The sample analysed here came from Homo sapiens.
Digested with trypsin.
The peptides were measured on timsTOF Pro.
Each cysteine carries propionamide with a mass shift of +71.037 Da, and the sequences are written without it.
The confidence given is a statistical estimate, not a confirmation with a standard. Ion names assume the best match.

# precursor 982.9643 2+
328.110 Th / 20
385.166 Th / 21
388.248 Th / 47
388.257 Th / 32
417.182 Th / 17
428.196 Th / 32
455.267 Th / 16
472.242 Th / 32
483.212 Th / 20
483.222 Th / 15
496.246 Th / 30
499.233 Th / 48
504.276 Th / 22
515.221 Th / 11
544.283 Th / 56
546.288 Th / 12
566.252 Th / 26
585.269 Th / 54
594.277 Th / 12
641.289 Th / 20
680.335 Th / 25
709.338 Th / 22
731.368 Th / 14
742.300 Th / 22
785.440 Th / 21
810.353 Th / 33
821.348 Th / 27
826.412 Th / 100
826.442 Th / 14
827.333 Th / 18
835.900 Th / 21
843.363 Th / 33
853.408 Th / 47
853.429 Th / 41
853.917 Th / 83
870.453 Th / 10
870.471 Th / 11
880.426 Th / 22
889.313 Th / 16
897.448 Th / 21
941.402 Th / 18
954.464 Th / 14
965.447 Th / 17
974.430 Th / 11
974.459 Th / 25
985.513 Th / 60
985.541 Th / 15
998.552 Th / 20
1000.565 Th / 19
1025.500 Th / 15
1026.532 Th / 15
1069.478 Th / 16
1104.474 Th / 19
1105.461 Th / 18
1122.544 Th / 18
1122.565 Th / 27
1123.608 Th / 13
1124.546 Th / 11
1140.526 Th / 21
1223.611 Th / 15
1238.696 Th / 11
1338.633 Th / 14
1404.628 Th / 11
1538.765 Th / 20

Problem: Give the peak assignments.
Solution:
  544.283 y6
  826.412 y9 +PGQ
  897.448 y10 +A
  1025.500 y12 +GA
  1122.565 y13 +P
  1223.611 y14 +T
  1338.633 y15 +D
  853.408 y19++
  428.196 b4
  499.233 b5 +A
  843.363 b8 +QDT
  880.426 y10-NH3
  1404.628 b15-NH3
  974.459 precursor-NH3++
  853.917 y19++ iso1

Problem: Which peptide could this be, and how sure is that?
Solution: QMPAAQDTPGAAPGQPGAGSR
P(correct): 95%

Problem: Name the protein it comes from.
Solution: Regulator of G-protein signaling 20 (RGS20, O76081), residues 183 to 203.

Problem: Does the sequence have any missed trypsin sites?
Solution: No missed cleavages.

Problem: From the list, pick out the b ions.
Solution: b4, b5 and b8.